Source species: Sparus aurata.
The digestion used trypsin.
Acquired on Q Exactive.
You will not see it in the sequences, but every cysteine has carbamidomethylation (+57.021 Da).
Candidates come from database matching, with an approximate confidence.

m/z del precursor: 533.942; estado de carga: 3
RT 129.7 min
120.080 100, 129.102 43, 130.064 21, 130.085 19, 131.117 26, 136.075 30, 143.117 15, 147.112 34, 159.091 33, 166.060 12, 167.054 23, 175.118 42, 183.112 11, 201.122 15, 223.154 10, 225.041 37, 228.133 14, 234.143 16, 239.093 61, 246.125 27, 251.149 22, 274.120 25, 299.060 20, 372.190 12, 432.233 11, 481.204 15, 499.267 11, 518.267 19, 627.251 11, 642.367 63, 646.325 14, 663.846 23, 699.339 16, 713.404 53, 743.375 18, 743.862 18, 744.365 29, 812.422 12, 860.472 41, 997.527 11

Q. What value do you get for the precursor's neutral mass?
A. Multiplying (m/z − 1.00728) by 3 gives a neutral mass of 1598.804 Da.

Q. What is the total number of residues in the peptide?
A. Peptide length = 13 residues.

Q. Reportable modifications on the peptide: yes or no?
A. Negative.

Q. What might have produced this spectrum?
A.
#1 ICLTDHFAPLWAR: 99%

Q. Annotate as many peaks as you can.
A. Imm-F (120.080), Imm-W (159.091), y1 (175.118), a2 (246.125), b2 (274.120), y3 (432.233), y8^2+ (499.267), y5 (642.367), y11^2+ (663.846), y6 (713.404), y12^2+ (743.862), y12^2+ isotope (744.365), y7 (860.472), y8 (997.527)

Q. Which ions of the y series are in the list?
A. y1, y3, y5, y6, y7, y8, y11 and y12.

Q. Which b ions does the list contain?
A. b2.